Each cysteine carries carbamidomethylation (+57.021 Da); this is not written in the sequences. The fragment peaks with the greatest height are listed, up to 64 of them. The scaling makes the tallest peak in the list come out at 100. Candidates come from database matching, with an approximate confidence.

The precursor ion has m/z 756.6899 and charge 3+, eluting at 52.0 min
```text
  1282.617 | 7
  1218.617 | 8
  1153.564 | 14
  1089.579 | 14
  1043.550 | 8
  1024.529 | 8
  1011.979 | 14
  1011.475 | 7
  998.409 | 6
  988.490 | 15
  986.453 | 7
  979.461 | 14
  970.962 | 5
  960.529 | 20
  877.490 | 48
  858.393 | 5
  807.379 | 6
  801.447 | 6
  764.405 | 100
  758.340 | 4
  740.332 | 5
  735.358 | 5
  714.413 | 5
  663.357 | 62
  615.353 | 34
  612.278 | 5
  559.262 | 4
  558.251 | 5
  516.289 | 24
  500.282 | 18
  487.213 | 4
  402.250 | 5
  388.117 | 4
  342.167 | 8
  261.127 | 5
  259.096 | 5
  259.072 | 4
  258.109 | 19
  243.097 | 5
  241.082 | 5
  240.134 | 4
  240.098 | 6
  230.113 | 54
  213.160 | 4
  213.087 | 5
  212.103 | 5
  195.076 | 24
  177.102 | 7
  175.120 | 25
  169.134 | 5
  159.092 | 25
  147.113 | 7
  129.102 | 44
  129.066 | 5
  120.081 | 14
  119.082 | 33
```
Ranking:
1) TQQEKNEQEEM(ox)LTFNNIR (confidence 0.99)
PTMs: oxidation on M11
Molecular formula: C93H150N28O36S
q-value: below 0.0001
Neutral mass: 2267.048 Da
Residues whose order the peaks leave open: T1-Q2, Q3-E4, K5-E7, N16-I17
What each peak is:
175.120	y1
402.250	y3
516.289	y4
663.357	y5
764.405	y6
877.490	y7
1024.529	y8
1153.564	y9
1282.617	y10
230.113	b2
487.213	b4
858.393	b7
986.453	b8
558.251	b9^2+
960.529	y8-CH4SO
1218.617	y10-CH4SO
1011.475	y16-NH3^2+
212.103	b2-H2O
213.087	b2-NH3
735.358	prec-CH4SO^3+
240.098	int QE-H2O
258.109	int QE
261.127	int M(ox)L
120.081	F immonium
1011.979	y16-NH3^2+ M+1

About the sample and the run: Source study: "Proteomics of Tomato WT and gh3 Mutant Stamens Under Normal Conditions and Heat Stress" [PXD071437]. The biological material was derived from Solanum lycopersicum. Experimental condition: strain: Micro-Tom; material: stamens from 10 mm floral buds. The protease here was trypsin. These spectra were measured on Q Exactive.